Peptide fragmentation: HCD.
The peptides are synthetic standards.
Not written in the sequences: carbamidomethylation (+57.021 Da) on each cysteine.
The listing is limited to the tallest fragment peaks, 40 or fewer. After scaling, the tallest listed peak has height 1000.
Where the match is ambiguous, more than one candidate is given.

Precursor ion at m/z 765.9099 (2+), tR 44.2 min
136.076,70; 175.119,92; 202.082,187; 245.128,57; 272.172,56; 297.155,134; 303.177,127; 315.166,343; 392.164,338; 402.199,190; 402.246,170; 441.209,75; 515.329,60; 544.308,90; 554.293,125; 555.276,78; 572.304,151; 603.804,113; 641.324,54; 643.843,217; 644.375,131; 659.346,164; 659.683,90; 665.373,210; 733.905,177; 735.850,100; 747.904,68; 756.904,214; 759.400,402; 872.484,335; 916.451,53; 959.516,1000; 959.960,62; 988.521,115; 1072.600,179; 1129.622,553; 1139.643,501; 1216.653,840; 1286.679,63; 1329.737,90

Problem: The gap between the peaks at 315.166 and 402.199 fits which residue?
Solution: Here the gap is 87.033, a match for serine (S) with its residue mass of 87.032.

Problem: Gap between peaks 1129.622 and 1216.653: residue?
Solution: A difference of 87.031 is observed; it matches serine (S), residue mass 87.032.

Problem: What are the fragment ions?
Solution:
| m/z | ion |
|---|---|
| 175.119 | y1 +R |
| 303.177 | y2 +Q |
| 402.246 | y3 +V |
| 515.329 | y4 +I |
| 644.375 | y5 +E |
| 759.400 | y6 +D |
| 872.484 | y7 +I |
| 959.516 | y8 +S |
| 1072.600 | y9 +L |
| 1129.622 | y10 +G |
| 1216.653 | y11 +S |
| 1329.737 | y12 +L |
| 665.373 | y12^2 |
| 202.082 | b2 +NS |
| 315.166 | b3 +L |
| 402.199 | b4 +S |
| 572.304 | b6 +GL |
| 297.155 | b3-18 |
| 441.209 | b5-18 |
| 554.293 | b6-18 |
| 555.276 | b6-17 |
| 641.324 | b7-18 |
| 544.308 | a6 |
| 756.904 | prec-18^2 |

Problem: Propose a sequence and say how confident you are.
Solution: NSLSGLSIDEIVQR
Chance of being right: 99%

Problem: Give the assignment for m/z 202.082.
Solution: That peak, m/z 202.082, is b2: the first 2 residues (NS), charge 1+.

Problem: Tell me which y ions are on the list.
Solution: y1, y2, y3, y4, y5, y6, y7, y8, y9, y10, y11 and y12.